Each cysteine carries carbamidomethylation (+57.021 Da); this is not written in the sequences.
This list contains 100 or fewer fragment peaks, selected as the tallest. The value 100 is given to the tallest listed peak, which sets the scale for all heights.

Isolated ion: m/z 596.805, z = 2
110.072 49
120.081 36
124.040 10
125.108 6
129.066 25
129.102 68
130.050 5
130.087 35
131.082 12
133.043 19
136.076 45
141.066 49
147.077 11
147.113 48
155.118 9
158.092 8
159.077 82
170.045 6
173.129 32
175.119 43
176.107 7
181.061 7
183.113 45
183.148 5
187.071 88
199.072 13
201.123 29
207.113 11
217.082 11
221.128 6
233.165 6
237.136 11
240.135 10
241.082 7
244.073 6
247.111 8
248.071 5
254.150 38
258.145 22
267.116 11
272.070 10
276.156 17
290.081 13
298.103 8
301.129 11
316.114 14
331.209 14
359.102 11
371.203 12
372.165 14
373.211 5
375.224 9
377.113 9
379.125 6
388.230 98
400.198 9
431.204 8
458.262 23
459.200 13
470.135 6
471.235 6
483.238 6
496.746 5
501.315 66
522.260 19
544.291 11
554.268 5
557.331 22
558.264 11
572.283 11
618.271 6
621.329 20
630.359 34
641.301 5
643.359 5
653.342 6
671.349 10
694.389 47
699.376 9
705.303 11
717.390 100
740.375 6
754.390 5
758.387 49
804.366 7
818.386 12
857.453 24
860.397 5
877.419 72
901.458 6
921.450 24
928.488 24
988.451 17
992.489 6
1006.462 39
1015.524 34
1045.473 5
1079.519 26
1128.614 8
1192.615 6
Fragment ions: 147.113: y1 +K; 276.156: y2 +E; 375.224: y3 +V; 522.260: y4 +M(ox); 621.329: y5 +V; 758.387: y6 +H; 921.450: y7 +Y; 992.489: y8 +A; 496.746: y8 2+; 1079.519: y9 +S; 201.123: b2 +LS; 572.283: b5 +AYH; 671.349: b6 +V; 818.386: b7 +M(ox); 129.102: y1-H2O; 130.087: y1-NH3; 258.145: y2-H2O; 458.262: y4-CH4SO; 557.331: y5-CH4SO; 694.389: y6-CH4SO; 740.375: y6-H2O; 857.453: y7-CH4SO; 928.488: y8-CH4SO; 1015.524: y9-CH4SO; 183.113: b2-H2O; 254.150: b3-H2O; 554.268: b5-H2O; 653.342: b6-H2O; 754.390: b7-CH4SO; 173.129: a2; 544.291: a5; 643.359: a6; 372.165: AYH internal; 400.198: YHV internal; 459.200: SAYH internal; 471.235: AYHV internal; 483.238: HVM(ox)V internal; 110.072: imm(H); 136.076: imm(Y)
Top hit: LSAYHVM(ox)VEK
Confidence: 99%
Also possible: -
Mods: oxidation on M7 | Calculated mass: 1191.5958 Da | Bonds covered: 9 of 9 | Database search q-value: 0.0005 | Precursor neutral mass: 1191.595 Da

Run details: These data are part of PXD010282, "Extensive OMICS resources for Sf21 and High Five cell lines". Species in the dataset: Spodoptera frugiperda and Trichoplusia ni. Experimental condition: strain: Sf21; material: cells; extract: tryptic peptides, high pH reversed-phase prefractionated; method: MaxQuant Andromeda peak list, HCD FTMS. Digestion: trypsin. Fragments with a clear isotope pattern were recalculated as singly charged ions.